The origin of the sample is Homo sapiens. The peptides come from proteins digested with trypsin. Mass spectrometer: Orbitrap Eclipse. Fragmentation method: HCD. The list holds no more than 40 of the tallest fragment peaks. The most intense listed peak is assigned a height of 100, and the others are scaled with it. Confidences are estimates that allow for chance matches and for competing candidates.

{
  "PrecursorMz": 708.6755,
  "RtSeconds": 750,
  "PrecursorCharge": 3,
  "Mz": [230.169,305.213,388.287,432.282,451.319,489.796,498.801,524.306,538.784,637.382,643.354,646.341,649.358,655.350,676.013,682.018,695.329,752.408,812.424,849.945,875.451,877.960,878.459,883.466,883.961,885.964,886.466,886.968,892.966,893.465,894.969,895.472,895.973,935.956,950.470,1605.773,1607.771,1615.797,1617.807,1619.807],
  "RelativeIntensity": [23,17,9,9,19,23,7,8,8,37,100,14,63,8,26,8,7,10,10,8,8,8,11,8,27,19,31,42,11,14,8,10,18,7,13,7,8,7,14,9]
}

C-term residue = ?
Lysine, written K.

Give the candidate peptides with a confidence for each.
(tmtpro)-GK(tmtpro)S(ph)DS(ph)EDGEK(tmtpro) (near certain)

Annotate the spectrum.
- 305.21: cleaved tag
- 432.28: b3-98^2
- 451.32: y1
- 489.80: b4-98^2
- 538.78: b4^2
- 637.38: y3
- 676.01: precursor-98^3
- 695.33: b7-98^2
- 752.41: y4
- 950.47: y6-98

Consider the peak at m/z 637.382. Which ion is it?
The signal at m/z 637.382 corresponds to y3, namely the last 3 residues (GEK), charge 1+.

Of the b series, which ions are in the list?
b4.